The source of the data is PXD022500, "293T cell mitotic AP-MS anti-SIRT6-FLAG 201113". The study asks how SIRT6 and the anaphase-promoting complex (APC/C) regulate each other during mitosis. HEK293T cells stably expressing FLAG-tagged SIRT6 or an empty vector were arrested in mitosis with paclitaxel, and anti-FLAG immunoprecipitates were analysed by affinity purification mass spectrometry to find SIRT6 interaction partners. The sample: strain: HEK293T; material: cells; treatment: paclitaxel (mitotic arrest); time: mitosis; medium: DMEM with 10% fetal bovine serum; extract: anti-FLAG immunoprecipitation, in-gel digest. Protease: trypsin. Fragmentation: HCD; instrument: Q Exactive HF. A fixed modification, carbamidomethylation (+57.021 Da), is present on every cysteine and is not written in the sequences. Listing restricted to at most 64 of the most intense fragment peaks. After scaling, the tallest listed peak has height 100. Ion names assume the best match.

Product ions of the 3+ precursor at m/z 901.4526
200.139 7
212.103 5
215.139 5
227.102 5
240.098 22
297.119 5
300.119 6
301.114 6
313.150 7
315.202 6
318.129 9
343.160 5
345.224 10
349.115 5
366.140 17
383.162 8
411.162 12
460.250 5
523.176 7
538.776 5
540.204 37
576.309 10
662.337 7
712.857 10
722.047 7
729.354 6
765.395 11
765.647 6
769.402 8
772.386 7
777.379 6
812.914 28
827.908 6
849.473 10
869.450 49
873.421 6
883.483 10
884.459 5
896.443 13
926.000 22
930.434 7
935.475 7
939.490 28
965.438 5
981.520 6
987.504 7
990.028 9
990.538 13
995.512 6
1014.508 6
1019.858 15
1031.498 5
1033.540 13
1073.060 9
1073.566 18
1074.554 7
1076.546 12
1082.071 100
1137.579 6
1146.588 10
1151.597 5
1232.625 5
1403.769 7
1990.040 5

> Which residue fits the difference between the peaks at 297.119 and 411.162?
The step is 114.043; asparagine (N) has residue mass 114.043 and matches it.

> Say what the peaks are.
* 212.103 = a2
* 215.139 = internal LT
* 227.102 = internal EP
* 240.098 = b2
* 297.119 = b3
* 301.114 = internal GNE
* 313.150 = internal PSQ
* 411.162 = b4
* 523.176 = b5-NH3
* 540.204 = b5
* 576.309 = y9++
* 662.337 = y11++
* 712.857 = y12++
* 769.402 = y13++
* 812.914 = y14++
* 869.450 = y15++
* 896.443 = y7
* 926.000 = y16++
* 965.438 = b9
* 981.520 = y17-NH3++
* 990.028 = y17++
* 990.538 = y17++ iso1
* 995.512 = y8
* 1033.540 = y18++
* 1073.060 = y19-H2O++
* 1073.566 = y19-NH3++
* 1082.071 = y19++
* 1137.579 = y20-H2O++
* 1146.588 = y20++
* 1151.597 = y9

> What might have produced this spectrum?
(-17.03)-QQGNEPSQILSLTGDRVPLHCVDR (0.99)

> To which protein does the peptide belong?
Nucleoporin Nup43 (NUP43, Q8NFH3), residues 202 to 225.

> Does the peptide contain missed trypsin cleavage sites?
It contains 1, located after R16.

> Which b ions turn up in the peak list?
b2, b3, b4, b5 and b9.